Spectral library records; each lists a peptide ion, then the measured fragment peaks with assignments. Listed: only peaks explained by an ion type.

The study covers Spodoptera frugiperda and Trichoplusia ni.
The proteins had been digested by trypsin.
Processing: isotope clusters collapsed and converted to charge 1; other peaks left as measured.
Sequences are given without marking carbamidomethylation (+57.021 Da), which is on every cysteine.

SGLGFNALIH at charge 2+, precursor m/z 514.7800
BEGIN PEAKS
156.077 / 100.0 y1+
120.081 / 65.6 imm F
269.161 / 42.4 y2+
110.072 / 41.0 imm H
390.176 / 28.7 internal-GFNA
771.414 / 22.7 y7+
143.118 / 22.5 internal-GL-CO
299.171 / 17.1 internal-NAL
145.061 / 16.0 b2+
319.140 / 13.8 internal-GFN
333.155 / 13.2 internal-FNA
171.113 / 13.1 internal-GL
567.326 / 11.7 y5+
177.102 / 11.3 internal-GF-CO
258.145 / 10.5 b3+
453.282 / 10.0 y4+
251.150 / 9.4 y2-H2O+
117.066 / 8.9 a2+
382.246 / 8.5 y3+
240.134 / 6.7 b3-H2O+
262.118 / 6.4 internal-FN
186.087 / 6.1 internal-NA
205.097 / 6.0 internal-GF
END PEAKS
Reliability: 99%

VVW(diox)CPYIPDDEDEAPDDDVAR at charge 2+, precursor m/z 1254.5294
BEGIN PEAKS
1558.614 / 100.0 y14+
417.214 / 21.3 b3+
787.358 / 20.1 y7+
261.124 / 19.2 internal-PY
379.107 / 17.8 internal-W(diox)C
460.252 / 16.0 y4+
421.155 / 15.7 internal-CPY
987.438 / 13.9 y9+
575.280 / 13.9 y5+
345.224 / 13.5 y3+
858.393 / 13.3 y8+
1346.535 / 12.4 y12+
374.208 / 10.4 internal-PYI
199.144 / 10.1 b2+
233.129 / 9.5 internal-PY-CO
577.243 / 9.3 b4+
1231.509 / 9.2 y11+
175.119 / 8.7 y1+
837.360 / 8.3 b6+
1931.814 / 8.1 y17+
171.149 / 8.1 a2+
478.177 / 7.5 internal-VW(diox)C
639.222 / 6.9 internal-W(diox)CPY
1671.706 / 5.1 y15+
534.239 / 5.0 internal-CPYI
549.250 / 4.2 a4+
1540.607 / 4.1 y14-H2O+
809.363 / 3.7 a6+
246.156 / 3.6 y2+
318.145 / 3.5 internal-VW(diox)
END PEAKS
Reliability: 90%